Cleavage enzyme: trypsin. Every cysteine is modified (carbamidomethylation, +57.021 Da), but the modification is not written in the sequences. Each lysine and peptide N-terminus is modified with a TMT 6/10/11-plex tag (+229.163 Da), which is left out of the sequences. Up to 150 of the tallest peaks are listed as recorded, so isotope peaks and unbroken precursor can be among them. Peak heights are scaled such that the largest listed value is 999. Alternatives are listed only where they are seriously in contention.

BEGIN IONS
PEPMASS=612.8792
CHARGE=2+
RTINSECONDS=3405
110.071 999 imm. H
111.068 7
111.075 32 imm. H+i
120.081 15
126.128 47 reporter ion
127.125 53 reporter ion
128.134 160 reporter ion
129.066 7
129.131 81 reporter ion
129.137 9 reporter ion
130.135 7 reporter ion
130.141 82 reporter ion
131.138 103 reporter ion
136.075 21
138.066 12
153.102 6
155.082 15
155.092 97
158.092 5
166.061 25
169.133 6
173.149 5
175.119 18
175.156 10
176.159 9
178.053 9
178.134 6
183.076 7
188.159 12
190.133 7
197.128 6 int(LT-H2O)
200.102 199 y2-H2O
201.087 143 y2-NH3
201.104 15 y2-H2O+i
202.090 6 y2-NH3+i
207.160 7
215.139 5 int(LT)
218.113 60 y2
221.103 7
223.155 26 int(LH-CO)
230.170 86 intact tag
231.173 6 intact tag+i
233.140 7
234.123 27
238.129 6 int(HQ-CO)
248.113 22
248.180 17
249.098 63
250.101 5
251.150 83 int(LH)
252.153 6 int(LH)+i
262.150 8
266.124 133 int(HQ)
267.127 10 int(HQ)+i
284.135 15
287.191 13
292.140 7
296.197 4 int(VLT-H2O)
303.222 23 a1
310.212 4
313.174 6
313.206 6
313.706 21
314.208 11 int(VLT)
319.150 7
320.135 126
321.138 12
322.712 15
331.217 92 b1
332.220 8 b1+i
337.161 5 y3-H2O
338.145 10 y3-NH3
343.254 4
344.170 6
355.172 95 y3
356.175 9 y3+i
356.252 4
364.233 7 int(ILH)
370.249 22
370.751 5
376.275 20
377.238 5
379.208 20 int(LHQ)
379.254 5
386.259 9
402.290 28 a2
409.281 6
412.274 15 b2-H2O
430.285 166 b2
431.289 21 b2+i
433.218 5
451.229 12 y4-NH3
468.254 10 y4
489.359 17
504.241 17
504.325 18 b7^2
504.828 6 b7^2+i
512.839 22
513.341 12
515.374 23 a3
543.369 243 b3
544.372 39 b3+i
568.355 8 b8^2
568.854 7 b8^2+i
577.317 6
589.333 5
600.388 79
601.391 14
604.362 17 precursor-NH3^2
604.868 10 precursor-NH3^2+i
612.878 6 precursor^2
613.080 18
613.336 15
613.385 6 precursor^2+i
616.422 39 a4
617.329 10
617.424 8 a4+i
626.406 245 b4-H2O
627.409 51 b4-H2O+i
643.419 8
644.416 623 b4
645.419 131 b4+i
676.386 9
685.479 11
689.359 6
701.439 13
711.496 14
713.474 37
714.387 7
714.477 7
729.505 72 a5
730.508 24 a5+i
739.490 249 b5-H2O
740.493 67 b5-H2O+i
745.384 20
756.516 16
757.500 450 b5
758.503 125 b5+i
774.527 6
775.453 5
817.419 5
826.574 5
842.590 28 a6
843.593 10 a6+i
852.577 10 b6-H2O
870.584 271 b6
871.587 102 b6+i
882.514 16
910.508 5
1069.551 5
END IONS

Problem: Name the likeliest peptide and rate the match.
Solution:
#1 TVLTILHQA - confident

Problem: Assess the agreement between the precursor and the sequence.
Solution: The calculated m/z equals 612.8793; accordingly, the error equals -0.2 ppm.